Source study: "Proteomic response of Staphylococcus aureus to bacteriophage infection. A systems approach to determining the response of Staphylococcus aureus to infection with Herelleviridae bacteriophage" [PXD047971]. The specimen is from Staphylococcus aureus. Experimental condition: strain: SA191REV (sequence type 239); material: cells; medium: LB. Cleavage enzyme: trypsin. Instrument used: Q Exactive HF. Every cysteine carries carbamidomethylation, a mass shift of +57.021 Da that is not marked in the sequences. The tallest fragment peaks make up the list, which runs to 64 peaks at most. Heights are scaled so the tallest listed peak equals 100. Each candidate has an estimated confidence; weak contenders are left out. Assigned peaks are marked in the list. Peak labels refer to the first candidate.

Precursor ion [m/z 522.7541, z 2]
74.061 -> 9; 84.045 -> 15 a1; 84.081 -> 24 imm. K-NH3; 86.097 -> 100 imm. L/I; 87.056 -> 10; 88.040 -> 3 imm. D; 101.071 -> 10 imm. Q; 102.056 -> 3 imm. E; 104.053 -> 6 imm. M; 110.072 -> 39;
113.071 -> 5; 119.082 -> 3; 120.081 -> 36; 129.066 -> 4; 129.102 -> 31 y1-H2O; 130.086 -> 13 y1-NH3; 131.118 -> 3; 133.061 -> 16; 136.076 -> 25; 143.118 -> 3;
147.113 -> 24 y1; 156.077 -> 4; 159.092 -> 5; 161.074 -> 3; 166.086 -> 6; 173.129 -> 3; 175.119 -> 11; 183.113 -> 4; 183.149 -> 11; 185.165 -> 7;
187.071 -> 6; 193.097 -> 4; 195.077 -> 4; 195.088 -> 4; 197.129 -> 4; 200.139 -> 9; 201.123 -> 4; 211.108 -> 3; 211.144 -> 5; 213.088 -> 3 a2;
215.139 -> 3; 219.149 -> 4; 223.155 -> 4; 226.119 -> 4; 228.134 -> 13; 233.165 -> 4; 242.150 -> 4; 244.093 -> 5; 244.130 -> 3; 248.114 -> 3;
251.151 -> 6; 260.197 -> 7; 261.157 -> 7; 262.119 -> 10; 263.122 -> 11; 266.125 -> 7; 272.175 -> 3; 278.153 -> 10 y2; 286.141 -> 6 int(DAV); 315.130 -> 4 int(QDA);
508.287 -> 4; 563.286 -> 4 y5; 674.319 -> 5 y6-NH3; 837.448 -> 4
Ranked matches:
1. (pyro)-QEIQDAVMK (90%)
Mods: cyclisation to pyroglutamate on the N-terminus
Chemical formula: C44H73N11O16S
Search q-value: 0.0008
Source protein: Putative septation protein SpoVG (spoVG, Q99WA5)
Residues: 70-78
Protein's organism: Staphylococcus aureus
Order taken from the database: Q1-Q4, D5-V7